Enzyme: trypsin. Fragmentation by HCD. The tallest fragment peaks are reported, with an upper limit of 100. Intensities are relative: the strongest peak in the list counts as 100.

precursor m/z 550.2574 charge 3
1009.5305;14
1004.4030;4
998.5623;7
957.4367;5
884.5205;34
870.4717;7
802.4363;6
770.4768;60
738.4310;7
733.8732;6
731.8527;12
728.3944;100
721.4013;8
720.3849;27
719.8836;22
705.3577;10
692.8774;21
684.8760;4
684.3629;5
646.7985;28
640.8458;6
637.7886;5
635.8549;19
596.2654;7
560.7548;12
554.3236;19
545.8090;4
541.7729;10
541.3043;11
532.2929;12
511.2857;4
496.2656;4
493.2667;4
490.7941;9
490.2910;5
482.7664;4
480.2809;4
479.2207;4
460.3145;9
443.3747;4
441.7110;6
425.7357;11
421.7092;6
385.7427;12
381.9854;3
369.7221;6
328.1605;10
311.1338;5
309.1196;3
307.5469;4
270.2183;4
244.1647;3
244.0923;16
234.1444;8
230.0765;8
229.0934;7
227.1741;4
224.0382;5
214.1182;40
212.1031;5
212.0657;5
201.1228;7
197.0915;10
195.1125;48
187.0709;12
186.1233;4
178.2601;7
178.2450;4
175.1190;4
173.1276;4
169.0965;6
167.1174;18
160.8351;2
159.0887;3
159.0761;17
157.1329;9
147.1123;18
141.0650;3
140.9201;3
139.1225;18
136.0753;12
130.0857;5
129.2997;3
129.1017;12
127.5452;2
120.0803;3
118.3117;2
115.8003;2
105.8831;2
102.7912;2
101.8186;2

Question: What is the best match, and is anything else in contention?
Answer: DAGLTAYN[Deamidated]HNIDTSR
Confidence in the match: 0.98

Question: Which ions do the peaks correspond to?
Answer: 136.0753 imm. Y, 159.0761 a2, 175.1190 y1, 187.0709 b2, 244.0923 b3, 421.7092 y7^2, 479.2207 y8^2, 560.7548 y9^2, 596.2654 y10^2, 637.7886 y11-H2O^2, 646.7985 y11^2, 705.3577 y6, 731.8527 y13^2, 957.4367 y8

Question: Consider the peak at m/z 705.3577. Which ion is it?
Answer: You are looking at y6 at m/z 705.3577, which corresponds to the last 6 residues (NIDTSR), charge 1+.

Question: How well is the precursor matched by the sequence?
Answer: theoretical_mz=550.2569; error=+0.9 ppm.

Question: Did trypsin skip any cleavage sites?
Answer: Missed cleavages: none.